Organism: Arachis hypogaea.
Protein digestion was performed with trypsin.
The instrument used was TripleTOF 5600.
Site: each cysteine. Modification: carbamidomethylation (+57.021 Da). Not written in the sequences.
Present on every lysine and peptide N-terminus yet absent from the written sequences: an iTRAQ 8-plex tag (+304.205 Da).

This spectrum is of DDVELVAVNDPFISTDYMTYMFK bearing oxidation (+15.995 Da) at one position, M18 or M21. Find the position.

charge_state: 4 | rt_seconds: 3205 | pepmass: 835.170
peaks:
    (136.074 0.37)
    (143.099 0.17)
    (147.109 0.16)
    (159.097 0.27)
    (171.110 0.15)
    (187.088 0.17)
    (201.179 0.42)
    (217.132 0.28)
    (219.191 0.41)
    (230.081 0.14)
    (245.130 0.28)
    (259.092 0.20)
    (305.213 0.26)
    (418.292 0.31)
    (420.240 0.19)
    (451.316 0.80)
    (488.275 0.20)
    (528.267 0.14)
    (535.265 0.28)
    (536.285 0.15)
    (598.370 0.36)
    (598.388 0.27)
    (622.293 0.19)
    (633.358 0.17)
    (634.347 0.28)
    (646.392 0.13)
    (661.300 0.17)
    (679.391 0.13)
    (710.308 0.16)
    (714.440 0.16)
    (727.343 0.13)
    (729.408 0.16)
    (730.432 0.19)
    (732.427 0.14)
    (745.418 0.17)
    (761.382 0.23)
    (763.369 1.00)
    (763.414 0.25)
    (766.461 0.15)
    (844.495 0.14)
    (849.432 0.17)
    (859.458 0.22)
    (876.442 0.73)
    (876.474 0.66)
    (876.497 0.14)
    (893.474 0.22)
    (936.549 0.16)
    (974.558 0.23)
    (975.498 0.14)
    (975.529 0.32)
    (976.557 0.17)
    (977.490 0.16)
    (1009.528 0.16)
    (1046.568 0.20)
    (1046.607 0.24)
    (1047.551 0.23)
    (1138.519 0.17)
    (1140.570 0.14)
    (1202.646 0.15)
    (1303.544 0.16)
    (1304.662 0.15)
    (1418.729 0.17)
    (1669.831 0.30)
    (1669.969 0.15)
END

Looking at y3 at 745.418 and y5 at 1009.528, the match is with M21, not with M18. The site is M21, and the peptide is written DDVELVAVNDPFISTDYMTYM[+15.9949]FK.

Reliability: almost certain
Annotated peaks:
451.32 y1
598.39 y2
745.42 y3
1009.53 y5
1140.57 y6
420.24 b1
535.27 b2
634.35 b3
763.37 b4
876.47 b5
975.53 b6
1046.57 b7
136.07 imm Y
305.21 cleaved tag